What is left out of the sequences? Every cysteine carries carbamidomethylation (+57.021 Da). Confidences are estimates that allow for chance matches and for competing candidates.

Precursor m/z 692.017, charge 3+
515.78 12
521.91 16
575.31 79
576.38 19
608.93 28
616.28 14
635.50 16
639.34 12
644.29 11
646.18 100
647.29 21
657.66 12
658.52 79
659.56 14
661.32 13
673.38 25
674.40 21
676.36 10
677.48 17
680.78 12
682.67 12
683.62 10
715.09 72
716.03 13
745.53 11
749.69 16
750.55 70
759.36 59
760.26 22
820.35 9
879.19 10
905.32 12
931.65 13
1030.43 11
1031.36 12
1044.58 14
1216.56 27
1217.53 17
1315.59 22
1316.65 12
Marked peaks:
575.31 → y5
576.38 → y5 isotope
608.93 → b10^2+
616.28 → b5
646.18 → y6
647.29 → y6 isotope
658.52 → b11^2+
715.09 → b12^2+
745.53 → b6
750.55 → b13^2+
759.36 → y7
760.26 → y7 isotope
1030.43 → b8
1044.58 → y10
1216.56 → b10
1217.53 → b10 isotope
1315.59 → b11
1316.65 → b11 isotope
Putative peptide: PLYEIEWVGEVLAPDSEK
Chance of being right: 90%
Formula: C96H144N20O31
Calculated monoisotopic mass: 2073.0306 Da
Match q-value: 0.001
Residues the ladder does not order: P1-I5, W7-V8, G9-E10, P14-K18

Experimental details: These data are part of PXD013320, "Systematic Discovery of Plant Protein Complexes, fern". Material from Ceratopteris richardii was analysed. Enzyme used for proteolysis: trypsin. The spectra were recorded on Orbitrap Fusion. Fragment m/z values are accurate only to about 0.5.